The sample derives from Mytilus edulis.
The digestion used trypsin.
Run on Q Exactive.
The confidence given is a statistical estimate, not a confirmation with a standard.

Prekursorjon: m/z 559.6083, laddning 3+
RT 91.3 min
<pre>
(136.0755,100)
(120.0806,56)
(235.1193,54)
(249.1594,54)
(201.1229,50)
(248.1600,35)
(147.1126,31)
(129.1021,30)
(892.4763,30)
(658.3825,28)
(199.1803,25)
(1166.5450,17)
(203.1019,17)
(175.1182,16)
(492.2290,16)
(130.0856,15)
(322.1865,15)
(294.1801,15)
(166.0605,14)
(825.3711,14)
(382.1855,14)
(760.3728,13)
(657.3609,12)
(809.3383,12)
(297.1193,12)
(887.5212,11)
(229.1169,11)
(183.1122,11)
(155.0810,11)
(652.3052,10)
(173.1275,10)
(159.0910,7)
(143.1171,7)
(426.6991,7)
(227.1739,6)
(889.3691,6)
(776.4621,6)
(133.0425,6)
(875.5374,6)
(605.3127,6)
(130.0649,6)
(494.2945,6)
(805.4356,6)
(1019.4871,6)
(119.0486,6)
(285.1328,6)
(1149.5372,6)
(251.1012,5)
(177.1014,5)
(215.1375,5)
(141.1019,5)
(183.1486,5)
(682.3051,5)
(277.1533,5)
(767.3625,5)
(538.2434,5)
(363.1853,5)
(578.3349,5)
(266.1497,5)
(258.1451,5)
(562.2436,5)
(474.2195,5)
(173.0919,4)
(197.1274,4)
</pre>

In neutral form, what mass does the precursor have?
Subtract 1.00728 from the m/z and multiply the result by 3: 1675.803 Da.

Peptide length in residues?
A total of 13 residues.

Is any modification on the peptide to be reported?
Modifications to report: none.

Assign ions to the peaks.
[(120.0806, "imm(F)"), (129.1021, "y1-H2O"), (130.0856, "y1-NH3"), (136.0755, "imm(Y)"), (147.1126, "y1"), (159.0910, "imm(W)"), (173.0919, "y3-H2O^2"), (235.1193, "int PH"), (248.1600, "y2"), (249.1594, "a2"), (277.1533, "b2"), (285.1328, "int HF"), (363.1853, "y3"), (382.1855, "int PHF"), (474.2195, "y4-H2O"), (492.2290, "y4"), (562.2436, "int FWNN"), (605.3127, "y5"), (652.3052, "y10^2"), (682.3051, "int PHFWN"), (1166.5450, "y9")]

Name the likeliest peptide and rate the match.
#1 YLPHFWNNLEDTK [99%]

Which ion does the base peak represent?
m/z 136.0755 represents imm(Y), namely the immonium ion of tyrosine.

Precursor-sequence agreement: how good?
theoretical_mz=559.6071; error=+2.2 ppm.